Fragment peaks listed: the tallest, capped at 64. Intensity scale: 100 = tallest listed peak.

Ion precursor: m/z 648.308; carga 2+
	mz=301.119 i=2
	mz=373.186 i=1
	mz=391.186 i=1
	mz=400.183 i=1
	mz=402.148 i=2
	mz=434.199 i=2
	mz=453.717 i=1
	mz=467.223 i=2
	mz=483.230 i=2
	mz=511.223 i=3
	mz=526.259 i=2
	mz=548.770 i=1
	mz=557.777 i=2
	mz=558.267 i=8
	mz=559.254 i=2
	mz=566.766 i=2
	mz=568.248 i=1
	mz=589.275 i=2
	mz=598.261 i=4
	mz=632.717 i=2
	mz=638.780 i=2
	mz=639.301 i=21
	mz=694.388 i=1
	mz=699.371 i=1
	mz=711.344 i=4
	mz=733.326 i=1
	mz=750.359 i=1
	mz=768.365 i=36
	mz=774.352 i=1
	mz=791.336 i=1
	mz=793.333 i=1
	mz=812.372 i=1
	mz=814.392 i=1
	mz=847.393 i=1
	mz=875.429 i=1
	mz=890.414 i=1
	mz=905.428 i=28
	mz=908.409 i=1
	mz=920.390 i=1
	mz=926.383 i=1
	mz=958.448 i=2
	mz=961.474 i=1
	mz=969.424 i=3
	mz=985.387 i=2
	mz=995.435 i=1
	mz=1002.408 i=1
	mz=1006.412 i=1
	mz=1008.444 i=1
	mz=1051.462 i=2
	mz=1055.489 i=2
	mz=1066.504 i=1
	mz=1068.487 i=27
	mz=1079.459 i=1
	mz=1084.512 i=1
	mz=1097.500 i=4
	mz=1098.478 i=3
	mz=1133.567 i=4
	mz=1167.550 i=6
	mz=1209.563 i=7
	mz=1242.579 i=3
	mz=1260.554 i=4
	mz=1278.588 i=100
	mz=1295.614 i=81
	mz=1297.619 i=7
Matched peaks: 467.22 = y3 | 598.26 = y4 | 711.34 = y5 | 768.37 = y6 | 905.43 = y7 | 1068.49 = y8 | 1167.55 = y9 | 958.45 = b8 | 557.78 = b9++ | 750.36 = y6-H2O | 1051.46 = y8-NH3 | 373.19 = b3-H2O | 511.22 = b4-NH3 | 568.25 = b5-NH3 | 812.37 = b7-NH3 | 1097.50 = b9-NH3 | 548.77 = b9-H2O++ | 639.30 = precursor-H2O++ | 1295.61 = precursor
Likeliest peptide: QVYHGLMERY, near certain, 99%
Mods: none; Molecular formula: C58H86N16O16S; Calculated monoisotopic mass: 1294.6128 Da; Cleavages seen: 9 of 9; Source protein: Microtubule organization protein AKNA (AKNA, Q7Z591); Residues: 756-765; Taxon: Homo sapiens; Precursor neutral mass: 1294.601 Da

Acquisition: Taxon: Homo sapiens. The sample: material: pleural effusion cells; clinical group: epithelioid malignant pleural mesothelioma; extract: HLA class I peptides (W6/32 immunoprecipitation). No protease digestion was performed before the peptides were measured. Tandem mass spectra were obtained on Bruker Daltonics timsTOF series.